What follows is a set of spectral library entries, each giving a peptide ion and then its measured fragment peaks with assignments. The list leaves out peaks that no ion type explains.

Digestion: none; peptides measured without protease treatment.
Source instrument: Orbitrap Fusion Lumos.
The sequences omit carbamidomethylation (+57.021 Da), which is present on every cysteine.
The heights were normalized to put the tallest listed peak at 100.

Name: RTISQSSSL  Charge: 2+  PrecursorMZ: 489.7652
[760.393,100] [b7+], [847.424,86] [b8+], [586.328,72] [b5+]
[219.133,66] [y2+], [673.361,64] [b6+], [742.382,63] [b7-H2O+]
[732.398,55] [a7+], [655.350,49] [b6-H2O+], [829.414,45] [b8-H2O+]
[819.428,38] [a8+], [132.102,35] [y1+], [568.319,30] [b5-H2O+]
[458.271,25] [b4+], [371.238,25] [b3+], [645.365,21] [a6+]
[558.334,14] [a5+], [201.123,13] [y2-H2O+], [175.071,9] [SS internal]
[440.261,9] [b4-H2O+], [157.060,8] [SS-H2O internal], [306.165,6] [y3+]
[337.184,5] [b6++], [147.076,5] [SS-CO internal], [343.243,5] [a3+]
[198.087,5] [SQ-H2O internal], [216.097,4] [SQ internal], [293.667,4] [b5++]
[101.071,3] [imm. Q], [288.155,3] [y3-H2O+]
Match confidence: confident, 99%

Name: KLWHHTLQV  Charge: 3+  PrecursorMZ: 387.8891
[785.421,100] [b6-H2O+], [803.424,94] [b6+], [110.071,61] [imm. H]
[888.515,49] [a7+], [702.382,46] [b5+], [118.086,45] [y1+]
[229.117,43] [y2-NH3+], [565.323,38] [b4+], [916.505,37] [b7+]
[898.497,27] [b7-H2O+], [775.431,23] [a6+], [101.070,22] [imm. Q]
[159.091,19] [imm. W], [461.203,17] [WHH internal], [685.352,15] [b5-NH3+]
[562.249,14] [WHHT internal], [548.295,13] [b4-NH3+], [228.133,10] [y2-H2O+]
[480.253,7] [HTLQ internal]
Match confidence: confident, 99%

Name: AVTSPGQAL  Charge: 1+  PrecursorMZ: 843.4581
[485.270,100] [y5+], [283.139,79] [PGQ internal], [354.176,61] [PGQA internal]
[468.244,24] [y5-NH3+], [572.304,17] [y6+], [341.181,17] [b4-H2O+]
[370.171,13] [SPGQ internal], [171.113,11] [b2+], [313.186,9] [y3-H2O+]
[143.118,9] [a2+], [257.124,6] [GQA internal], [641.324,6] [b7+]
[694.350,5] [b8-H2O+], [388.219,5] [y4+], [331.197,5] [y3+]
[712.357,5] [b8+], [272.160,5] [b3+], [359.191,4] [b4+]
[132.102,4] [y1+], [101.071,4] [imm. Q], [554.294,4] [y6-H2O+]
[242.113,4] [SPG internal], [371.192,3] [y4-NH3+], [555.274,3] [y6-NH3+]
[203.138,3] [y2+]
Match confidence: confident, 99%

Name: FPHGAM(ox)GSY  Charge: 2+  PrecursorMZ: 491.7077
[182.081,100] [y1+], [136.076,77] [imm. Y], [737.334,53] [b8-CH4SO+]
[801.331,50] [b8+], [593.281,45] [b6-CH4SO+], [120.081,39] [imm. F]
[650.301,37] [b7-CH4SO+], [783.323,34] [b8-H2O+], [773.340,34] [a8+]
[657.279,31] [b6+], [714.302,28] [b7+], [269.112,21] [y2+]
[686.311,20] [a7+], [110.071,15] [imm. H], [510.247,15] [b5+]
[382.186,13] [b3+], [413.158,11] [HGAM(ox) internal], [817.332,11] [y8-H2O+]
[510.210,9] [PHGAM(ox) internal], [266.124,8] [HGA internal], [217.133,7] [a2+]
[308.122,6] [y3-H2O+], [567.232,6] [PHGAM(ox)G internal], [235.118,6] [PH internal]
[392.163,6] [b8-H2O++], [251.102,6] [y2-H2O+], [482.250,6] [a5+]
[360.641,5] [y7-H2O++], [835.340,5] [y8+]
Match confidence: confident, 99%

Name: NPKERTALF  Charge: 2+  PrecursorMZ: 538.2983
[1075.586,100] [prec+], [961.544,84] [y8+], [864.492,45] [y7+]
[736.398,29] [y6+], [910.508,18] [b8+], [780.398,10] [b7-NH3+]
[166.086,8] [y1+], [893.483,8] [b8-NH3+], [157.133,6] [AL-CO internal]
[120.081,6] [imm. F], [607.356,5] [y5+], [529.293,5] [prec-H2O++]
[279.169,4] [y2+], [195.076,4] [b2-NH3+], [847.464,3] [y7-NH3+]
[226.155,3] [PK internal], [943.533,3] [y8-H2O+], [185.128,2] [AL internal]
[323.170,2] [b3-NH3+], [102.055,1] [imm. E]
Match confidence: confident, 99%